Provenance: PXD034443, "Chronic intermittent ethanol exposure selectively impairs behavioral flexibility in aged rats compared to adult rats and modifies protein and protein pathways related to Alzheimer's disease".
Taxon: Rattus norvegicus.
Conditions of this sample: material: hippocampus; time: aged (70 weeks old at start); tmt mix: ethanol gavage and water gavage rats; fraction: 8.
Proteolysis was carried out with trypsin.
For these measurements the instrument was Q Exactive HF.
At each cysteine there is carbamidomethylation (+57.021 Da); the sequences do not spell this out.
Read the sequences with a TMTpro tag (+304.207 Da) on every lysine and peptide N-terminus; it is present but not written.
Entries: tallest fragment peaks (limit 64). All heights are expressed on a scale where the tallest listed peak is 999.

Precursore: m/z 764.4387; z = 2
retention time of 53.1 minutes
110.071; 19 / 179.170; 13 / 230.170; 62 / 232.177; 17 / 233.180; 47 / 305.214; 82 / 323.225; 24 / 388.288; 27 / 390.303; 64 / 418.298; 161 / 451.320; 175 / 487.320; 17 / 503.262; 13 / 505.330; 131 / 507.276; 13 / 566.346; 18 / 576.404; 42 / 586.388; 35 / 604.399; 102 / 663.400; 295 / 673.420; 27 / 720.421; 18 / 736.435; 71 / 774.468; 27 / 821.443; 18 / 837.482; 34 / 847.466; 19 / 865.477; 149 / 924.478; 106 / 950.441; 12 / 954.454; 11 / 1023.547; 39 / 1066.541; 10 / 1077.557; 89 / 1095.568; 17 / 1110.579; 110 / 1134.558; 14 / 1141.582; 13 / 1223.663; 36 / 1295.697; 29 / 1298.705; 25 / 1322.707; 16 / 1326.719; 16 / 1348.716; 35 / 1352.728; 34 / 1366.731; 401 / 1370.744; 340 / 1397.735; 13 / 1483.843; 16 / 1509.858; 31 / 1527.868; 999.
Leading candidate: LSVCTPDK [99%]
Formula: C54[13C]14H116N12[15N]4O20S; Theoretical neutral mass: 1526.8624 Da; Share of listed intensity explained: 65%; Cleavages seen: 6 of 7; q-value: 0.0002
Ion assignments:
305.214: whole tag
390.303: a(1)
418.298: b(1)
451.320: y(1)
487.320: b(2)-H2O
505.330: b(2)
566.346: y(2)
576.404: a(3)
586.388: b(3)-H2O
604.399: b(3)
663.400: y(3)
837.482: a(5)
847.466: b(5)-H2O
865.477: b(5)
924.478: y(5)
1023.547: y(6)
1077.557: b(7)
1110.579: y(7)
1527.868: parent